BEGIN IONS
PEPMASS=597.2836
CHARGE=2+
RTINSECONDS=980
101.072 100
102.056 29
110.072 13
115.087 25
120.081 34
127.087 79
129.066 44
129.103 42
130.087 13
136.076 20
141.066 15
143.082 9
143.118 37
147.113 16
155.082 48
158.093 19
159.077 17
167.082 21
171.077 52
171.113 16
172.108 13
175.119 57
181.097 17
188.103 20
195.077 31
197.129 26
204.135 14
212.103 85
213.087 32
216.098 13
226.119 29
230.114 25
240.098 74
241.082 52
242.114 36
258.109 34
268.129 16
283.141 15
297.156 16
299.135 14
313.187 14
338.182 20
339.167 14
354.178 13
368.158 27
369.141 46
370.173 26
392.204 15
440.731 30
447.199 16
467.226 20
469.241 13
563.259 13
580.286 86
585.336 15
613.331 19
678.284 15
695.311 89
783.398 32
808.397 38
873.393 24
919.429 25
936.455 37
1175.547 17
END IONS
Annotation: 175.119 = y1 +R | 338.182 = y2 +Y | 580.286 = y4 +NQ | 695.311 = y5 +D | 808.397 = y6 +I | 936.455 = y7 +Q | 258.109 = b2 +QE | 158.093 = y1-NH3 | 563.259 = y4-NH3 | 678.284 = y5-NH3 | 919.429 = y7-NH3 | 240.098 = b2-H2O | 241.082 = b2-NH3 | 368.158 = b3-H2O | 369.141 = b3-NH3 | 101.072 = a1 | 230.114 = a2 | 102.056 = immonium E | 136.076 = immonium Y
Top hit: QEQIDNQYR [99%]
Formula: C49H76N16O19
Precursor error: +4.5 ppm
Bonds covered: 6 of 8
Protein match: Spectrin alpha chain, non-erythrocytic 1 (SPTAN1, F6UPM7)
Location: 1058-1066
Precursor neutral mass: 1192.553 Da

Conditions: The sample was obtained from Equus caballus. Laser capture microdissection of frozen SDFT sections; RapiGest solubilisation, trypsin digestion; UltiMate 3000 nanoLC on a 1 h gradient coupled to Q Exactive; label-free quantification in PEAKS. The protease here was trypsin. Spectra from Q Exactive.